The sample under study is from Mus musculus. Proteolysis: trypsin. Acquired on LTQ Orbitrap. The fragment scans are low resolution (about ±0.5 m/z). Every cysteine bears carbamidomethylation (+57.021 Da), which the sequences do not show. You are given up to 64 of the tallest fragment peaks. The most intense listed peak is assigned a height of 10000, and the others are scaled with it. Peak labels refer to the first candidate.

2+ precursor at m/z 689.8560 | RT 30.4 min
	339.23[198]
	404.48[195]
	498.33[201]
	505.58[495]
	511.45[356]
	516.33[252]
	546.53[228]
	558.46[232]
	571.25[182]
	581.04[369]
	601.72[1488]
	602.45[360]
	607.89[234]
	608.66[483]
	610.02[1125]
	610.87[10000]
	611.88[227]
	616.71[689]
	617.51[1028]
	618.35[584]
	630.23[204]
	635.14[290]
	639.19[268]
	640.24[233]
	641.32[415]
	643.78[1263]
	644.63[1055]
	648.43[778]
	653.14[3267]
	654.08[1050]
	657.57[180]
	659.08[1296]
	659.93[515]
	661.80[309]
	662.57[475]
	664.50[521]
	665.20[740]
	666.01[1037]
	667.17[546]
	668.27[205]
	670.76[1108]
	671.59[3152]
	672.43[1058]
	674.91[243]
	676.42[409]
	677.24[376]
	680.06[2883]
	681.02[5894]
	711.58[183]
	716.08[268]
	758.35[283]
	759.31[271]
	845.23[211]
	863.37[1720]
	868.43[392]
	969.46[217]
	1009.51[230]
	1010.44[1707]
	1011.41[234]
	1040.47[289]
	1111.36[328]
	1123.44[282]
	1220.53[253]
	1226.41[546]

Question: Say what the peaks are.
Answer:
y3 +ADK[+6.0201]	339.23
y6 +HTA	648.43
y8 +SQ	863.37
y9 +F	1010.44
y10 +L	1123.44
y11 +P	1220.53
y11++	610.87
b5	516.33
b8 +SQH	868.43
b9 +T	969.46
b10 +A	1040.47
b11 +A	1111.36
b12 +D	1226.41
y6-H2O	630.23
y7-H2O	758.35
y11-H2O++	601.72
b5-H2O	498.33
parent-H2O++	681.02
y9 M+1	1011.41

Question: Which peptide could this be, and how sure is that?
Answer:
  ASPLFSQHTAADK[+6.0201] (very strong, 99%)

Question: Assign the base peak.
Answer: It is y11++ at m/z 610.87: the last 11 residues (PLFSQHTAADK), charge 2+.

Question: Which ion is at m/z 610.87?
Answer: The peak at m/z 610.87 belongs to y11++, i.e. the last 11 residues (PLFSQHTAADK), charge 2+.

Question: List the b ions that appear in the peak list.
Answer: b5, b8, b9, b10, b11 and b12.